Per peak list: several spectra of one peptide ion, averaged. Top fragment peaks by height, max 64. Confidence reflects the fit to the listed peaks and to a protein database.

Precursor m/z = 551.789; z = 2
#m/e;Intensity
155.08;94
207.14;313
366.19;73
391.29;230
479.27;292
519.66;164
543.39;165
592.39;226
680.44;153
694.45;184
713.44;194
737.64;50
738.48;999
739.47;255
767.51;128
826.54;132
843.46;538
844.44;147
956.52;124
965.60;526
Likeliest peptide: HNLPSYMLK
Match confidence: firm, 99%
Other candidates: none in contention
Mods: none | Chemical formula: C50H79N13O13S | Backbone bonds with an ion: 5 of 8 | Order not fixed by the main ion series: N2-L3, P4-Y6
Assignments:
- y3, 391.29
- b6-H2O, 694.45
- y6, 738.48
- y6 isotope, 739.47
- b7-NH3, 826.54
- b7, 843.46
- b7 isotope, 844.44
- b8, 956.52
- y8, 965.60

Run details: Organism of origin: Zea mays. Which fragmentation method? HCD. MS2 resolution: low (0.5 m/z tolerance).